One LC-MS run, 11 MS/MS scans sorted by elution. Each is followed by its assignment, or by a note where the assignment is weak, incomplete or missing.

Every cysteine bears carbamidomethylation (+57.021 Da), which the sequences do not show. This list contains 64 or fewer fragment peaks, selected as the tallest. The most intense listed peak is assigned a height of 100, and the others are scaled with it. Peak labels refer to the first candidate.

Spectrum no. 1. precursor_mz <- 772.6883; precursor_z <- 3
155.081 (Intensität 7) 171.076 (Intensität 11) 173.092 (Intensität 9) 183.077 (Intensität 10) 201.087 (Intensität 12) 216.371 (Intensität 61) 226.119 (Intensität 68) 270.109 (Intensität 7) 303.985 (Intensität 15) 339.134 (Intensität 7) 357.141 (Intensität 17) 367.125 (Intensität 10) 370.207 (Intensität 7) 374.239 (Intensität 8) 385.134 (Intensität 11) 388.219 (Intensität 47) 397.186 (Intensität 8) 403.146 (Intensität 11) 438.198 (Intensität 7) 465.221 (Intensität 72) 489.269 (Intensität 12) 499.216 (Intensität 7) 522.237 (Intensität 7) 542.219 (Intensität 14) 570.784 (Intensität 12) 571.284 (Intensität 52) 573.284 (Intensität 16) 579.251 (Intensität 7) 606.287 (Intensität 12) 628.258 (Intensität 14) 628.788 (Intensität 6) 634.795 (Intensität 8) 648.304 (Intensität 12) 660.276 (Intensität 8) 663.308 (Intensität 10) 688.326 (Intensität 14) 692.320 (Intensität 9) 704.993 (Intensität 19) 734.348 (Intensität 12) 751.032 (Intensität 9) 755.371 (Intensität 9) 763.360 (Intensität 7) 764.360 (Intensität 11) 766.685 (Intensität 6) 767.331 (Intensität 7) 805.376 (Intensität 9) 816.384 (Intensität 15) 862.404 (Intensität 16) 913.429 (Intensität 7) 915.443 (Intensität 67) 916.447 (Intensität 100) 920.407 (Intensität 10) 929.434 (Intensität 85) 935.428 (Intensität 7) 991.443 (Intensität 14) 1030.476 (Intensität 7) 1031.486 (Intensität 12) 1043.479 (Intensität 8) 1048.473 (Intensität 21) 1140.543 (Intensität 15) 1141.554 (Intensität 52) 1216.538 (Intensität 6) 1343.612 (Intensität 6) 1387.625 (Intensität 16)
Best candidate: none found
Precursor neutral mass: 2315.043 Da
Some peaks fit a peptide that may have been co-isolated: EASDPQPEEADGGLK [z=2] - 201.087 b2+, 374.239 y4+, 403.146 b4+, 489.269 y5+, 628.258 b6+, 915.443 y9+

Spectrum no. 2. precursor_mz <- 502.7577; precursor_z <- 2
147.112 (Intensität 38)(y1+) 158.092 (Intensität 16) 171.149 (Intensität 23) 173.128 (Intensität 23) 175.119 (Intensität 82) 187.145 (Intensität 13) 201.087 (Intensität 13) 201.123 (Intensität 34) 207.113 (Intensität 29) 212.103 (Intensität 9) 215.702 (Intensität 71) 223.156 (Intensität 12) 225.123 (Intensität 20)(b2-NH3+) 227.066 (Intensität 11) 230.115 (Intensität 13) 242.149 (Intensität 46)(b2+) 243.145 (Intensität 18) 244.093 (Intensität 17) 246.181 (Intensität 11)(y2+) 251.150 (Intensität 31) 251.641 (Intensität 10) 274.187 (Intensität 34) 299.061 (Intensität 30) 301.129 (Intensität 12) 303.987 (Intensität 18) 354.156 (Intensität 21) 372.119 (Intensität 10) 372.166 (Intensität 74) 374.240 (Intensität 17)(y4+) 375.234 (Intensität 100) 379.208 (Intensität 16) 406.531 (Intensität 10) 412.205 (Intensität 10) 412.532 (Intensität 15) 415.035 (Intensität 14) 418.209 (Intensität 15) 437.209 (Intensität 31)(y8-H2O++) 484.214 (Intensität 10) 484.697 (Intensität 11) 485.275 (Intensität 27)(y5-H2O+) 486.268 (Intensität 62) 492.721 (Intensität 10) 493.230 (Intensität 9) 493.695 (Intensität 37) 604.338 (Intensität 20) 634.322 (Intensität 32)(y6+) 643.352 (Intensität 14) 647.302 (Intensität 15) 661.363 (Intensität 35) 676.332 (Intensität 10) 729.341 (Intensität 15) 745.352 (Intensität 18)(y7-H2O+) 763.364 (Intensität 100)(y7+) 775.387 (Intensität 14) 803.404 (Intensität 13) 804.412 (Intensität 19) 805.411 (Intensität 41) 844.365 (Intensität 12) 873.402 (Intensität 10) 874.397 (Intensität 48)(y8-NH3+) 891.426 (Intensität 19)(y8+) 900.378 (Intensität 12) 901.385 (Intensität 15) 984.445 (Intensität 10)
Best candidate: LQEMEGAVK
Confidence in the match: good, 95%
PTMs: none | Precursor mass error: +0.0 ppm | Precursor neutral mass: 1003.501 Da

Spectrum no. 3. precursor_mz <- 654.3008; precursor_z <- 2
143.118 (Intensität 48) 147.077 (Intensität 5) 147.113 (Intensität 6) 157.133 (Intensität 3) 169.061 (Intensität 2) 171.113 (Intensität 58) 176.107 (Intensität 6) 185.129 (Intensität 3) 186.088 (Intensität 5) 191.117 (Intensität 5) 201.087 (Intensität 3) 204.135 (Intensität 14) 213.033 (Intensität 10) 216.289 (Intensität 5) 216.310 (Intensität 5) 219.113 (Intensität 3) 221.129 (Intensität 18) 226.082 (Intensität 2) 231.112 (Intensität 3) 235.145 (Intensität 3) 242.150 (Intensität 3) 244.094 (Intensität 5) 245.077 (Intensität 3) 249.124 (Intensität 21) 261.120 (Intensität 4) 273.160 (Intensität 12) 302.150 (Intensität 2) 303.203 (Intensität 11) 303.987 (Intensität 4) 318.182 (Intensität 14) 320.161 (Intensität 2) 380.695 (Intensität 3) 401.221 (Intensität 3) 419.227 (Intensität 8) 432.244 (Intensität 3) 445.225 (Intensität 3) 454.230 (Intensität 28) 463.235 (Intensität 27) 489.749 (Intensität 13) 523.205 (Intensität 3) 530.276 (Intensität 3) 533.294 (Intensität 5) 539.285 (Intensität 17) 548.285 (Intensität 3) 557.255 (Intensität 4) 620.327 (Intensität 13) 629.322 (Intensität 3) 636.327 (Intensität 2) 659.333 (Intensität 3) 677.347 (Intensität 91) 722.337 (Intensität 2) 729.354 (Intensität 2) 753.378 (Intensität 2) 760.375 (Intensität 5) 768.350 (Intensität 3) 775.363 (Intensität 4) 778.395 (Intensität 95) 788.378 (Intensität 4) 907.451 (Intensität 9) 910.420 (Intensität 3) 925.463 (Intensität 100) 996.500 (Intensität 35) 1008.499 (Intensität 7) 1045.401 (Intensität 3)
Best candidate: unassigned
Precursor neutral mass: 1306.587 Da

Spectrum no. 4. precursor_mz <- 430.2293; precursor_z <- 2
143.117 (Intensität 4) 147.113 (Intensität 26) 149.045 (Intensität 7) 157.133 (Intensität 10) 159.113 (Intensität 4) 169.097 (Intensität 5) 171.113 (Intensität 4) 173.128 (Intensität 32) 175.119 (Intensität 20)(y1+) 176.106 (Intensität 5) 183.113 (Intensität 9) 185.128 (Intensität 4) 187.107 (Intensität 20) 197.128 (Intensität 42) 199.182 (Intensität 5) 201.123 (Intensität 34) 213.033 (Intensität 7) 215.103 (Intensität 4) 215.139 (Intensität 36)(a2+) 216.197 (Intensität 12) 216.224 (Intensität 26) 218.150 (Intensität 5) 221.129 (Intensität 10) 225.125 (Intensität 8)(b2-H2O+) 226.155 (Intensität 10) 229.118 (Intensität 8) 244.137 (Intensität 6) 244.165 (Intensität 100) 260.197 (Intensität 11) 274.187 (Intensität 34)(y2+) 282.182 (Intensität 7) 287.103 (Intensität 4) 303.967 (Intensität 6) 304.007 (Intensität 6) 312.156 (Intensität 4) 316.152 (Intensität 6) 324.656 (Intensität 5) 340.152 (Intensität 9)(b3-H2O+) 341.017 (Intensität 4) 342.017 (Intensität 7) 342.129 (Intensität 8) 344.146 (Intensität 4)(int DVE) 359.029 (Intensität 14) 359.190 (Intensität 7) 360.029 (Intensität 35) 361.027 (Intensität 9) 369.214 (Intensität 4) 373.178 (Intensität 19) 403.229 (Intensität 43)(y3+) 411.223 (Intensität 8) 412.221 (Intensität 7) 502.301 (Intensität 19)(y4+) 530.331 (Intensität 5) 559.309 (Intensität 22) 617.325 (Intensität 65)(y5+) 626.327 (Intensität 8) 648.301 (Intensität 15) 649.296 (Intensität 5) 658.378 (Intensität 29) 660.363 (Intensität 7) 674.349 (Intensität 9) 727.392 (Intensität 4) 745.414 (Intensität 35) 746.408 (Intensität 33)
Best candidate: EIDVEVR
Confidence in the match: good, 90%
PTMs: none | Precursor mass error: -0.8 ppm | Precursor neutral mass: 858.444 Da

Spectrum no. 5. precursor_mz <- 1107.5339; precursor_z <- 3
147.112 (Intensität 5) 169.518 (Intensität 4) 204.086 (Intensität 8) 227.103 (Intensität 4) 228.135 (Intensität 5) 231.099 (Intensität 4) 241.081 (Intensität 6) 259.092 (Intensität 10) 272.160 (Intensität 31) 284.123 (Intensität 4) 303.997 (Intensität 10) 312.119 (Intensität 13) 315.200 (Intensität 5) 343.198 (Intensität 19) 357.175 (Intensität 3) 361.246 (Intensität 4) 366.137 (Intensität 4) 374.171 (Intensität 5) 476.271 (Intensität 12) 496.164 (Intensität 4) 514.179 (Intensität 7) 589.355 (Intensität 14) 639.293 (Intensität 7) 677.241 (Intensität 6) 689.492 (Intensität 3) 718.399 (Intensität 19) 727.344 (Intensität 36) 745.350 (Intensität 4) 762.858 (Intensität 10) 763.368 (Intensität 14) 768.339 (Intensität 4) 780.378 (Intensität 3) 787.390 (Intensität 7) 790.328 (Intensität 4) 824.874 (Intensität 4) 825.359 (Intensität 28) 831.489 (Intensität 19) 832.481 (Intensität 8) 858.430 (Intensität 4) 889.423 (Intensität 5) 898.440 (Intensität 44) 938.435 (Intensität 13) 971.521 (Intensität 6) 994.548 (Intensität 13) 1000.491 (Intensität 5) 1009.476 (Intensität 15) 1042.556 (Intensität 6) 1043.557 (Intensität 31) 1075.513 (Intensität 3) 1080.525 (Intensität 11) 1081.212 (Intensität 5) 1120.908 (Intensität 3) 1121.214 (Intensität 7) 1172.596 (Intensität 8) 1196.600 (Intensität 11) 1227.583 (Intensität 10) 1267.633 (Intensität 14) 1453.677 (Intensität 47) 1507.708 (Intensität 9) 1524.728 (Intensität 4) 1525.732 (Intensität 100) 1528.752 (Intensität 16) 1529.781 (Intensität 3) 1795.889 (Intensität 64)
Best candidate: no peptide assigned
Precursor neutral mass: 3319.580 Da

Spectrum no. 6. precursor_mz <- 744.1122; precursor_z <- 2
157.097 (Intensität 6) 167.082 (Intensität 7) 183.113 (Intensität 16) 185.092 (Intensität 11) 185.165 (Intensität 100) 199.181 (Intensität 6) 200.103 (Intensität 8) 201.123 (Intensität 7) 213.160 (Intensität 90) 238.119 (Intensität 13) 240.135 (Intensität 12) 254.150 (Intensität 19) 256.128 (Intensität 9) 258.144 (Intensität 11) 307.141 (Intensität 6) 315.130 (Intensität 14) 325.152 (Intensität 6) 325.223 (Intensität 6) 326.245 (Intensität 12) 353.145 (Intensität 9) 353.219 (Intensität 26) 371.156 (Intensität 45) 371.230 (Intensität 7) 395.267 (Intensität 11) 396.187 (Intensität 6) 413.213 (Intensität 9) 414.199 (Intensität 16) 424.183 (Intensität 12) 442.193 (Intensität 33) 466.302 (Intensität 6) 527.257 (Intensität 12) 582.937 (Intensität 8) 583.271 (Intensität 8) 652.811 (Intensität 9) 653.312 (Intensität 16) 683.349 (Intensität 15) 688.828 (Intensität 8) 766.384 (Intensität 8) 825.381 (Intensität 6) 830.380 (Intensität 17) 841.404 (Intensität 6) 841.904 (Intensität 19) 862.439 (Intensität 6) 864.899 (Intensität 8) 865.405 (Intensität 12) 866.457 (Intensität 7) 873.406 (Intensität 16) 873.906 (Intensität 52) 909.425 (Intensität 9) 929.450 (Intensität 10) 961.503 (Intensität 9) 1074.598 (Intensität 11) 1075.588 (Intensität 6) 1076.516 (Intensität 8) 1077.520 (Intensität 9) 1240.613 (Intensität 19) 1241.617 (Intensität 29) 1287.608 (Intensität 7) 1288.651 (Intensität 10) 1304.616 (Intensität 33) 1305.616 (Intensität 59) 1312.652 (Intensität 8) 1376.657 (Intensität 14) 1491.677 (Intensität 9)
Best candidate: no confident match
Precursor neutral mass: 1486.210 Da

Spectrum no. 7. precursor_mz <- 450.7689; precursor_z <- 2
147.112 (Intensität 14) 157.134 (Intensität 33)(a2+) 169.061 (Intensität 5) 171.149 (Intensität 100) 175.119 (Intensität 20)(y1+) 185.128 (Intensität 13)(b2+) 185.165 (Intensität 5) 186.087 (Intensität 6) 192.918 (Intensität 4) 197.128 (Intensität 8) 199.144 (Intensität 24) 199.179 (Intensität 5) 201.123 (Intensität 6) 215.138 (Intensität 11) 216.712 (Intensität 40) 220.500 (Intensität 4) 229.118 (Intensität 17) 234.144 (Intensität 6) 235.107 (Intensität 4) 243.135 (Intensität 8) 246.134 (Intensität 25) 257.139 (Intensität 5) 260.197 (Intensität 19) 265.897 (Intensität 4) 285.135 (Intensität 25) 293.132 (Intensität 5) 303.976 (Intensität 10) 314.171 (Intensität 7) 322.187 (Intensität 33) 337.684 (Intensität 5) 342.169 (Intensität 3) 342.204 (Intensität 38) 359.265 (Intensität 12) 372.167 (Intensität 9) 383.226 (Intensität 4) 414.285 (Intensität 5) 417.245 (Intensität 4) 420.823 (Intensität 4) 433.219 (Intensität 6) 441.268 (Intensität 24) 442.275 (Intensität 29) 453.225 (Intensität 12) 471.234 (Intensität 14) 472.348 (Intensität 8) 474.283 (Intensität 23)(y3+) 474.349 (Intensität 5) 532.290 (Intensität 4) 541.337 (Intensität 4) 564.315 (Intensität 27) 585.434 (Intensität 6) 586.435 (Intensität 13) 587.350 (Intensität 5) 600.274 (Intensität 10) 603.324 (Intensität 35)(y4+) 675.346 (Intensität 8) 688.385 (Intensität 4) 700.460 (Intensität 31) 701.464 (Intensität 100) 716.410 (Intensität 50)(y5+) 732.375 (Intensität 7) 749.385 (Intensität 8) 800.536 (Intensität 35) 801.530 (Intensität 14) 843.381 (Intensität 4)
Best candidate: ALIEWIR
Confidence in the match: tentative, 40%
Precursor neutral mass: 899.523 Da
Another precursor seems to contribute: HFSVEGQLEFR [z=3] - 285.135 b2+, 322.187 y2+, 372.167 b3+, 471.234 b4+, 564.315 y4+, 600.274 b5+

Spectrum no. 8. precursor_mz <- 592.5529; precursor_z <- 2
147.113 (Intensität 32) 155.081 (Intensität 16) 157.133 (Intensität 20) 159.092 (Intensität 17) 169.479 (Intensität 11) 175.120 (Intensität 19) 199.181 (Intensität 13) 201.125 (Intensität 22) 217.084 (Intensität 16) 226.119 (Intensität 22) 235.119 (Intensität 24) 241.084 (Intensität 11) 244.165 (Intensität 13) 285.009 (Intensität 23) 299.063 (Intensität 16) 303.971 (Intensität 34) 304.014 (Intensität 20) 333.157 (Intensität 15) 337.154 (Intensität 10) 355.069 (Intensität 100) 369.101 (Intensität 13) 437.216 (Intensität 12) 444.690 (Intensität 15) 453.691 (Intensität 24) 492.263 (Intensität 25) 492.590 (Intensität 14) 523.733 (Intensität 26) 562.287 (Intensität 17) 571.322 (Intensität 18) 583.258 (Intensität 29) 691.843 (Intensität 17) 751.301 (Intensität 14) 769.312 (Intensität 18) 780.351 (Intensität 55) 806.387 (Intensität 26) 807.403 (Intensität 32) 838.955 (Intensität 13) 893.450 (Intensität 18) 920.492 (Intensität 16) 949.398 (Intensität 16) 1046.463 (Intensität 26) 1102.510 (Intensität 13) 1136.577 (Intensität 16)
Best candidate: none found
Precursor neutral mass: 1183.091 Da

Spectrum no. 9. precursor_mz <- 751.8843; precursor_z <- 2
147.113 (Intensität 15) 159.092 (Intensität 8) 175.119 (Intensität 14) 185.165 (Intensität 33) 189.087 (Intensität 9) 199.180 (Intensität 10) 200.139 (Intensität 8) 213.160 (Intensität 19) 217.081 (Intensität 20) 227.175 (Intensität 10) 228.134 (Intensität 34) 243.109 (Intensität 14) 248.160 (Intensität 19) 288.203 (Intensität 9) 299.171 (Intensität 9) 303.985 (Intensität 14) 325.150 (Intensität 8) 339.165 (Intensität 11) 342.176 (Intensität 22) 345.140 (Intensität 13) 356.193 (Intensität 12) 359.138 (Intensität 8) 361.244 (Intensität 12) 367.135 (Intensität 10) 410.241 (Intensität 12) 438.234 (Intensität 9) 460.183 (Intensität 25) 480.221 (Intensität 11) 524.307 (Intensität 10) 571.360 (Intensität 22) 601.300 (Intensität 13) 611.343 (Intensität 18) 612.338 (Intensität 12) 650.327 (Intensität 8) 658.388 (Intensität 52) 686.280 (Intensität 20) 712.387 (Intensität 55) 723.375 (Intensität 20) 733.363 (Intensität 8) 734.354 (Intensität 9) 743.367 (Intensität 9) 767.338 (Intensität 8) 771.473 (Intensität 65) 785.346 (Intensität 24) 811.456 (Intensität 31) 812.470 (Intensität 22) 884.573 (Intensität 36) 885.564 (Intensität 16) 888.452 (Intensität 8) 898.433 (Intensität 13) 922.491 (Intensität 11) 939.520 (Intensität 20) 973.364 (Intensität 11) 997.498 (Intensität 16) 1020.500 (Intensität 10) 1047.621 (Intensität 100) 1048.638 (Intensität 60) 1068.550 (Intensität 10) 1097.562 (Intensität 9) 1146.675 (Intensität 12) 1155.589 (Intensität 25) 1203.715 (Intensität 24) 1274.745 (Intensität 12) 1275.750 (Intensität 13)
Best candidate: not identified
Precursor neutral mass: 1501.754 Da
Some peaks fit a peptide that may have been co-isolated: LVPNM[Oxidation]TPEVVSEQVTSYLTK [z=3] - 147.113 y1+, 213.160 b2+, 248.160 y2+, 361.244 y3+, 524.307 y4+, 611.343 y5+, 712.387 y6+, 811.456 y7+, 898.433 b8+, 939.520 y8+, 997.498 b9+, 1068.550 y9+, 1155.589 y10+

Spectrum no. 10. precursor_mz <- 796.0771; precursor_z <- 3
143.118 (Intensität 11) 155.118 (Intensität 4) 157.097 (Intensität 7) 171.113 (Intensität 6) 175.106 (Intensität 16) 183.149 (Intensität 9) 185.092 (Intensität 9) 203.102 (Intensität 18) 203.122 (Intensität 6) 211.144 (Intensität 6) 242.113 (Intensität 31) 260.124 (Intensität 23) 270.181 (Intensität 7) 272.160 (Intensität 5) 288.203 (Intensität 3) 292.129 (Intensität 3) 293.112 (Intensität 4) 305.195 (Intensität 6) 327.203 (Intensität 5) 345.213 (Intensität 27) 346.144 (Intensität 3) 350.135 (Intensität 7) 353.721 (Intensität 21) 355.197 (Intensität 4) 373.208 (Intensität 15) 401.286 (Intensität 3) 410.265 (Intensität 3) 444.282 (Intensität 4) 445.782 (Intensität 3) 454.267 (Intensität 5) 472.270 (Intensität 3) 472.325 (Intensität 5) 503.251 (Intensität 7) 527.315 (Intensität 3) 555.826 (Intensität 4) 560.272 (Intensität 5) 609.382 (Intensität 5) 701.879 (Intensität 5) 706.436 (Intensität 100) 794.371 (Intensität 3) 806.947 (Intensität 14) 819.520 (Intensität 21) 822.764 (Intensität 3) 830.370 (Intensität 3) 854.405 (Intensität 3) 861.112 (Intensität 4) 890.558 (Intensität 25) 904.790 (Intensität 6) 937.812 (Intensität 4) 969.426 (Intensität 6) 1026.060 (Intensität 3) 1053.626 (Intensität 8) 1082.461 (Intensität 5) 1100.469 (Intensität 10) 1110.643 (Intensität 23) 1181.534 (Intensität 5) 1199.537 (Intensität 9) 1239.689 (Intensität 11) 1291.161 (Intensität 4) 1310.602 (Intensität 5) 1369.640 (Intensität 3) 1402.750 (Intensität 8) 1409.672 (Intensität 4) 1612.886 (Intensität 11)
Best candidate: not identified
Precursor neutral mass: 2385.209 Da
Some peaks fit a peptide that may have been co-isolated: TTGIVMDSGDGVTHTVPIYEGYALPHAILR [z=4] - 203.102 b2+, 260.124 b3+, 288.203 y2+, 373.208 b4+, 401.286 y3+, 472.325 y4+, 609.382 y5+, 706.436 y6+, 819.520 y7+, 890.558 y8+, 1053.626 y9+, 1110.643 y10+, 1239.689 y11+, 1402.750 y12+, 1612.886 y14+

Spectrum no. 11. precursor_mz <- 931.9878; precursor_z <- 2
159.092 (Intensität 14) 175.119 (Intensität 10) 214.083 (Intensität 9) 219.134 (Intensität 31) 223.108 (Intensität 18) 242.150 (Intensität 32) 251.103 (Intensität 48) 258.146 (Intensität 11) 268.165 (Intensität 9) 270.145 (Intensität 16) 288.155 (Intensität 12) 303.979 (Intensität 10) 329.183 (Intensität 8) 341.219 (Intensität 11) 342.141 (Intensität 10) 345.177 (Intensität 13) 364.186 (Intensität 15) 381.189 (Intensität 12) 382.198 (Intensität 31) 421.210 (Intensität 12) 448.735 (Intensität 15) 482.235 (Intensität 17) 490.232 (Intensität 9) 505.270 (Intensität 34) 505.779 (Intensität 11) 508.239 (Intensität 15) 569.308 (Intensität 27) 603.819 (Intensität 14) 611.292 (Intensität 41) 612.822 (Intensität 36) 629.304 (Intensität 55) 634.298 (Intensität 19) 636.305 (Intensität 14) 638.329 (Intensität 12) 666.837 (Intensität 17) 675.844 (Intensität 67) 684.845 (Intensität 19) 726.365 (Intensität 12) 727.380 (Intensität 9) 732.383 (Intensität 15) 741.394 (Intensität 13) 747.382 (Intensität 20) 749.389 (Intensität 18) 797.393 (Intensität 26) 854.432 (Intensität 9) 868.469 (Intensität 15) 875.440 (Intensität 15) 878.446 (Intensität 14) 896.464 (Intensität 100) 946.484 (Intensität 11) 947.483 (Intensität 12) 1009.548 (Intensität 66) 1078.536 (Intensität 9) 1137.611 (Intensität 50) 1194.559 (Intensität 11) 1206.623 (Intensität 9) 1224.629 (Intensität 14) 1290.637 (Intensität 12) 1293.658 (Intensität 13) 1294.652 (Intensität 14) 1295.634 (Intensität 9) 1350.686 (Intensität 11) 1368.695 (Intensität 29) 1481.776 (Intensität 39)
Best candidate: no reliable match
Precursor neutral mass: 1861.961 Da

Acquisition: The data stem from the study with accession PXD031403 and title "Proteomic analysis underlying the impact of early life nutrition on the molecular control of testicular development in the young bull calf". Source species: Bos taurus. Experimental condition: material: testes parenchyma. enzyme=trypsin. Precursors were fragmented using HCD; instrument: Q Exactive.